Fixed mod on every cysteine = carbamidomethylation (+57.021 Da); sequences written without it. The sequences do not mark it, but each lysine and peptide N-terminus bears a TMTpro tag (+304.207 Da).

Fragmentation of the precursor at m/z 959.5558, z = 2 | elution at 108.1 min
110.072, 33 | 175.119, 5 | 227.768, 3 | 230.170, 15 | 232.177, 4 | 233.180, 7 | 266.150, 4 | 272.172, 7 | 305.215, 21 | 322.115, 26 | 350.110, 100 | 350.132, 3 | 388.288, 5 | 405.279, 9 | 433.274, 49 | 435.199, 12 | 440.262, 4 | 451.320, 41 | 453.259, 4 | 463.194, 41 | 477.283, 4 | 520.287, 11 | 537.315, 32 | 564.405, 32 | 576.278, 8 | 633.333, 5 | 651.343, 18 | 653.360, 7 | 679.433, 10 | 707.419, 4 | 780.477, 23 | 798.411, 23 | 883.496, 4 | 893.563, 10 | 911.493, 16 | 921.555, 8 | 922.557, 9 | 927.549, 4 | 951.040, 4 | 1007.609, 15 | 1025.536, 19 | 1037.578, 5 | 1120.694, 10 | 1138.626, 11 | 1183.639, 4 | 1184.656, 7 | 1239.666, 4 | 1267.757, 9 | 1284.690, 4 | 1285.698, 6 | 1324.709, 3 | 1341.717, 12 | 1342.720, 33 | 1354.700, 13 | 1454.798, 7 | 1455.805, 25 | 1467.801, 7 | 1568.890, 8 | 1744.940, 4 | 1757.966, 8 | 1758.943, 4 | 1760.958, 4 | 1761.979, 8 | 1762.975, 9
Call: QW[+31.9898]FINITDIK
Conf.: probable, 90%
Alternative assignments: n/a
Mods: dioxidation on W2; Chemical formula: C77[13C]14H142N16[15N]4O24; Monoisotopic mass: 1917.0857 Da; Precursor mass error: +5.9 ppm; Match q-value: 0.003; Residues whose order the peaks leave open: none
Annotated peaks:
- cleaved tag, 305.215
- a1, 405.279
- b1, 433.274
- y1, 451.320
- y2, 564.405
- b2-H2O, 633.333
- b2, 651.343
- y3, 679.433
- y4, 780.477
- b3, 798.411
- a4, 883.496
- y5, 893.563
- b4, 911.493
- parent-NH3^2, 951.040
- y6, 1007.609
- b5, 1025.536
- y7, 1120.694
- b6, 1138.626
- b7, 1239.666
- y8, 1267.757
- b8, 1354.700
- b9, 1467.801

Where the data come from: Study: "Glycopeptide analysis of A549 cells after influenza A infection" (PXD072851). The peptides result from digestion with trypsin. The technique used to fragment the peptides was HCD.